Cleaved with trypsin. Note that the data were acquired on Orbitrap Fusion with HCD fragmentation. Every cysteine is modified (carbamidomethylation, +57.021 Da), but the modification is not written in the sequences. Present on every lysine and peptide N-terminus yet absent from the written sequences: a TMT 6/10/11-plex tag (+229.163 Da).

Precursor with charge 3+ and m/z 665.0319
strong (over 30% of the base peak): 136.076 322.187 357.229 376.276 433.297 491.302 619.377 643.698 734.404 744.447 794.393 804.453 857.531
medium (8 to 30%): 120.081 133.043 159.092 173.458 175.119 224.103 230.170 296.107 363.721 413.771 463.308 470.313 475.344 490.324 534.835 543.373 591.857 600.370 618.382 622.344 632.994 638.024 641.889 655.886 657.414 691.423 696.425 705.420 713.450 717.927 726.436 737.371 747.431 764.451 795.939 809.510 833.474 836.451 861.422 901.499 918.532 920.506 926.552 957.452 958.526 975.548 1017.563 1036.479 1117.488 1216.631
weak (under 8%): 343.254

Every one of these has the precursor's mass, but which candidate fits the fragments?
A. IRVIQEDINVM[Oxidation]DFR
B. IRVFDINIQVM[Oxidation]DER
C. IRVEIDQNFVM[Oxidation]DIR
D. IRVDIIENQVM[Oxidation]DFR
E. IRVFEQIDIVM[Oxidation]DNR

(D)

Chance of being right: 0.99
Assigned peaks:
120.081,immonium F
175.119,y1
230.170,cleaved tag
322.187,y2
343.254,b1
357.229,b4^2
413.771,b5^2
470.313,b6^2
534.835,b7^2
591.857,b8^2
643.698,prec-CH4SO^3
655.886,b9^2
696.425,b4-NH3
705.420,b10^2
713.450,b4
809.510,b5-NH3
836.451,b12^2
861.422,y7-CH4SO
1216.631,y10-CH4SO